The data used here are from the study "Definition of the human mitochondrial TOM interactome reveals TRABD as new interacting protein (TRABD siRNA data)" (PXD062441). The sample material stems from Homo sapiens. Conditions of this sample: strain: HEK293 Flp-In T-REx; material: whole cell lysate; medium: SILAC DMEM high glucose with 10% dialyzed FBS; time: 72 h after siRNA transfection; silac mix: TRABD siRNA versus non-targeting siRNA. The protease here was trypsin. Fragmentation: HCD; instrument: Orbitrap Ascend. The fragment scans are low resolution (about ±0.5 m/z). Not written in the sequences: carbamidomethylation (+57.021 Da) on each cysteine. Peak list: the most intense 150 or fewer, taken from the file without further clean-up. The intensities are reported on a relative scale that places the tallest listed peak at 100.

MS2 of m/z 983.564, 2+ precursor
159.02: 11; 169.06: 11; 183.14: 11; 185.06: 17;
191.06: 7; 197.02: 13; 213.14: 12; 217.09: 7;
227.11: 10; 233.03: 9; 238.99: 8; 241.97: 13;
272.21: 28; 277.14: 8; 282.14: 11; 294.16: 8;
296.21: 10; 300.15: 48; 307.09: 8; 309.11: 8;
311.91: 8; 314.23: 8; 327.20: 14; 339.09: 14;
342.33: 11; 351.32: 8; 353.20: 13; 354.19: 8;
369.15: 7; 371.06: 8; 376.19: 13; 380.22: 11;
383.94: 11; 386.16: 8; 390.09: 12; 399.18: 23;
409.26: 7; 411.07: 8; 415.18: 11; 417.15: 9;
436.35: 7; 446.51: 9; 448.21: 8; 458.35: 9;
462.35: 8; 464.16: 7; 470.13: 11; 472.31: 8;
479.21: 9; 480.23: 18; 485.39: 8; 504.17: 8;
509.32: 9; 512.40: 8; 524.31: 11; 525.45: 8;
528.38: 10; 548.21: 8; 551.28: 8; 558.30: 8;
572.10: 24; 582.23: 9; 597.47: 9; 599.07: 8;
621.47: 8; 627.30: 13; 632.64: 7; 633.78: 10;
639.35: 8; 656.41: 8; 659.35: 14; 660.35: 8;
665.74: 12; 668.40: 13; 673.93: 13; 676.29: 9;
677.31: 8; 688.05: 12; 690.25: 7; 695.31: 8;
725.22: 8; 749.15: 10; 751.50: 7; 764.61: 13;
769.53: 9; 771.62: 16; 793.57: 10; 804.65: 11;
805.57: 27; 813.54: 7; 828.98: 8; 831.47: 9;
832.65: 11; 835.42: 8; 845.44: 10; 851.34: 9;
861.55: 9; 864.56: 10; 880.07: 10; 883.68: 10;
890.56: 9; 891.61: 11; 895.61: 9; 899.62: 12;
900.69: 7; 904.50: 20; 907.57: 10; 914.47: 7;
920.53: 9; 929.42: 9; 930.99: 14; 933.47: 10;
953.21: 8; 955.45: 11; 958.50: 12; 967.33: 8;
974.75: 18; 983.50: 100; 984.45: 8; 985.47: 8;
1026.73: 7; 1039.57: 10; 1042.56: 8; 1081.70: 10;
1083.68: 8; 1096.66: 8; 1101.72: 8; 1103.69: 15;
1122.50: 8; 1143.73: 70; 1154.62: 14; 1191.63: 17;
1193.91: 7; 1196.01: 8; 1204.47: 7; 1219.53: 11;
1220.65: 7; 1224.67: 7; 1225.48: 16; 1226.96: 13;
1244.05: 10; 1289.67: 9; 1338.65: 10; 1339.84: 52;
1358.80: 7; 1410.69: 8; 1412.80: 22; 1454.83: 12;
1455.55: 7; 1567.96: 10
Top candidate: WLVIDPVPAAVPTQVAGPK(+8)
Match confidence: 99%
Modifications: a heavy SILAC label on K19
Calculated mass: 1965.1179 Da
Backbone bonds with an ion: 11 of 18
Protein: Coiled-coil and C2 domain-containing protein 1A (CC2D1A, Q6P1N0)
Location: 806-824
Species: Homo sapiens
Measured neutral mass: 1965.113 Da
Residues whose order the peaks leave open: W1-L2, P6-V7, P12-Q14, G17-K19
Assigned peaks: 1143.73 (y12) | 1339.84 (y14) | 300.15 (b2) | 272.21 (a2) | 805.57 (y8) | 572.10 (y12²⁺) | 399.18 (b3) | 904.50 (y9) | 974.75 (p-H2O²⁺) | 627.30 (b5) | 958.50 (y10-NH3) | 1454.83 (y15) | 282.14 (b2-H2O) | 380.22 (y4) | 1567.96 (y16) | 920.53 (b8) | 479.21 (y5) | 309.11 (y3) | 512.40 (b4) | 1224.67 (y13-H2O)